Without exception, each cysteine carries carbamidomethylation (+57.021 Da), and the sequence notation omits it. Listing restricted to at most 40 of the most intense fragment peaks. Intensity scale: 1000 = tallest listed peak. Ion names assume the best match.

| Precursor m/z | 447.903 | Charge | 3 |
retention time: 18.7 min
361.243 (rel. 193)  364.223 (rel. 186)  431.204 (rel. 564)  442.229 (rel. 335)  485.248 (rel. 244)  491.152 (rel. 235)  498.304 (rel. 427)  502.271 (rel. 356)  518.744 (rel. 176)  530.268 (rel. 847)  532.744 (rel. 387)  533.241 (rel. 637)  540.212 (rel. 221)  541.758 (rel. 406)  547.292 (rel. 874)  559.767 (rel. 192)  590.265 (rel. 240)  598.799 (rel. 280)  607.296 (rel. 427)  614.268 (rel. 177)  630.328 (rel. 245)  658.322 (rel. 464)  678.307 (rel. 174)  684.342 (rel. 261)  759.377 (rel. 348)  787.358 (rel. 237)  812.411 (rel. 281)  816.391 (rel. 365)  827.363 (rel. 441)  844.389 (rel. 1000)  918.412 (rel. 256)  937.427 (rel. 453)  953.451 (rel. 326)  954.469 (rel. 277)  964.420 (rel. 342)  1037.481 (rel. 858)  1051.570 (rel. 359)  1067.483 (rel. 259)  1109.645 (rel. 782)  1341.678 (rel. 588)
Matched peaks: 361.243 [y3] | 498.304 [y4] | 812.411 [y7] | 431.204 [b3] | 530.268 [b4] | 658.322 [b5] | 787.358 [b6] | 844.389 [b7] | 541.758 [b9 2+] | 827.363 [b7-NH3] | 964.420 [b8-NH3] | 532.744 [b9-H2O 2+] | 533.241 [b9-NH3 2+] | 502.271 [a4] | 630.328 [a5] | 759.377 [a6] | 816.391 [a7] | 442.229 [p-NH3 3+] | 1341.678 [p] | 547.292 [internal YRVQ]
First choice: [Gln->pyro-Glu]-QYRVQEGHTLK 99%
Chemical formula: C59H92N18O18; Calculated mass: 1340.6837 Da; Explained intensity: 59%; Cleavages seen: 7 of 10; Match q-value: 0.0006; Measured neutral mass: 1340.687 Da; Residues whose order the peaks leave open: Q1-R3, L10-K11

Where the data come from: enzyme=trypsin. Data acquired on timsTOF Pro.